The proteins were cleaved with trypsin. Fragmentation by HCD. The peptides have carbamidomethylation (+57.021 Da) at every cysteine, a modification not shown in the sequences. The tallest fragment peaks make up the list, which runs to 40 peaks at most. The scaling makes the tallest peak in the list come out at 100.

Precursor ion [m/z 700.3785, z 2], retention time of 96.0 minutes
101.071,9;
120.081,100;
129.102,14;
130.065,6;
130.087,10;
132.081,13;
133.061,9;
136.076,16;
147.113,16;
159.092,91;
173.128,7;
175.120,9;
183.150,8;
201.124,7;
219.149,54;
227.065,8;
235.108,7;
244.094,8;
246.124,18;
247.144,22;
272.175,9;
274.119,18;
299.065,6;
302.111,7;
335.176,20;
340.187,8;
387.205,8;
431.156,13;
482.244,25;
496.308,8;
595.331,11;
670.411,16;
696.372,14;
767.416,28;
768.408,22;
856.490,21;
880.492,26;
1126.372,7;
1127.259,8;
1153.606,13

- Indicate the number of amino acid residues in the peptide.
  Residues: 12.

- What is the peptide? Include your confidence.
  VFSWLATLFGMK
Estimated probability: 99%
Alternatives: none found

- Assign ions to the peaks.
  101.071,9 ?;
120.081,100 immonium F;
129.102,14 y1-H2O;
130.065,6 ?;
130.087,10 y1-NH3;
132.081,13 ?;
133.061,9 ?;
136.076,16 ?;
147.113,16 y1;
159.092,91 immonium W;
173.128,7 ?;
175.120,9 ?;
183.150,8 ?;
201.124,7 ?;
219.149,54 a2;
227.065,8 ?;
235.108,7 int FS;
244.094,8 ?;
246.124,18 int SW-CO;
247.144,22 b2;
272.175,9 ?;
274.119,18 int SW;
299.065,6 ?;
302.111,7 ?;
335.176,20 y3;
340.187,8 ?;
387.205,8 int SWL;
431.156,13 ?;
482.244,25 y4;
496.308,8 ?;
595.331,11 y5;
670.411,16 ?;
696.372,14 y6;
767.416,28 y7;
768.408,22 ?;
856.490,21 ?;
880.492,26 y8;
1126.372,7 ?;
1127.259,8 ?;
1153.606,13 y10

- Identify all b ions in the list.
  b2.

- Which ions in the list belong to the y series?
  y1, y3, y4, y5, y6, y7, y8 and y10.